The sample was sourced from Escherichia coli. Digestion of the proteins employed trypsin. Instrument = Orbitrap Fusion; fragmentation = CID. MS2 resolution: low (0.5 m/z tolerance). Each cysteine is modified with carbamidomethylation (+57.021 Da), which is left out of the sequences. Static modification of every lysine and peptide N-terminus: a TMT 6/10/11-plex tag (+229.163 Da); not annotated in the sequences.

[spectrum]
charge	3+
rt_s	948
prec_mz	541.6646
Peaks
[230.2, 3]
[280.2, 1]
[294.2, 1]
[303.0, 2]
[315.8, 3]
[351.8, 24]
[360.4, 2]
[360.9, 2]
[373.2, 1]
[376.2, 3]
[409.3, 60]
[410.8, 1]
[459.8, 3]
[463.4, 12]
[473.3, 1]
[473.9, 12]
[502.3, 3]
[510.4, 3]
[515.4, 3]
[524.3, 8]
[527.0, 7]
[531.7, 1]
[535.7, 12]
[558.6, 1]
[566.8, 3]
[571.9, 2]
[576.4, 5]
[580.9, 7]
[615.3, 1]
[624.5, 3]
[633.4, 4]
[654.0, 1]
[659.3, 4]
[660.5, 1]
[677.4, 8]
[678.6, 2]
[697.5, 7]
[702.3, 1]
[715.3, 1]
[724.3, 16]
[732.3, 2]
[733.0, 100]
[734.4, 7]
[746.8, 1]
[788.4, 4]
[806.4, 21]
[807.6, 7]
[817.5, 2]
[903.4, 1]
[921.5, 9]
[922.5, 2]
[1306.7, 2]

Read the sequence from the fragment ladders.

The precursor m/z of 541.6646 at charge 3+ translates to a neutral mass of 1621.972 Da.

y ions read from the C-terminal end; the starting point is water plus a proton (19.018):
y1 376.2: +357.2 = K(+229.16)
y2 463.4: +87.2 = S
y3 576.4: +113.0 = L/I
y4 677.4: +101.0 = T
y5 806.4: +129.0 = E
y6 921.5: +115.1 = D
From: last y ion; to: whole peptide (MH+); difference: 701.5 = possibly D + K(+229.16), after taking off the terminal +229.16 (order not shown)

Sequence with mass gaps: <701.5>DETLSK. L is written for L/I.

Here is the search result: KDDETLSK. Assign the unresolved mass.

Gap 701.5 -> [TMT6plex]-K[TMT6plex]D (701.448)
Peptide mass: 1621.950 Da (calculated).

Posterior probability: 99%
Interpreted peaks: 351.8 is b2²⁺, 376.2 is y1, 409.3 is b3²⁺, 463.4 is y2, 473.9 is b4²⁺, 515.4 is b5-H2O²⁺, 524.3 is b5²⁺, 535.7 is precursor-H2O³⁺, 571.9 is b6-H2O²⁺, 576.4 is y3, 580.9 is b6²⁺, 624.5 is b7²⁺, 659.3 is y4-H2O, 660.5 is y4-H2O M+1, 677.4 is y4, 788.4 is y5-H2O, 806.4 is y5, 807.6 is y5 M+1, 817.5 is b3, 921.5 is y6, 922.5 is y6 M+1